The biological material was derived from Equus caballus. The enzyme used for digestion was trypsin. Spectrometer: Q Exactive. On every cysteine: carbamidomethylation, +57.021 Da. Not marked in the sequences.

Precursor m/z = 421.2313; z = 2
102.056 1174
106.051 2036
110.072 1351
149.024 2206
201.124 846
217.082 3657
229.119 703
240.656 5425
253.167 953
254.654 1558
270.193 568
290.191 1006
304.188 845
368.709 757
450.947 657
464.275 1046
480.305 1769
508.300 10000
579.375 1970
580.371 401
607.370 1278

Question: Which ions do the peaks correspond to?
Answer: y1 +S = 106.051, b2 +LR = 270.193, b4 +TH = 508.300, b4 2+ = 254.654, b5 +V = 607.370, b5 2+ = 304.188, b6 2+ +E = 368.709, y2-H2O = 217.082, b2-NH3 = 253.167, a4 = 480.305, a5 = 579.375, internal VE-CO = 201.124, internal VE = 229.119, imm. E = 102.056, imm. H = 110.072

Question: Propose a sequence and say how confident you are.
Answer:
1. LRTHVES	95%

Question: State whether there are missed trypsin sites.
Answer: After R2; 1 in total.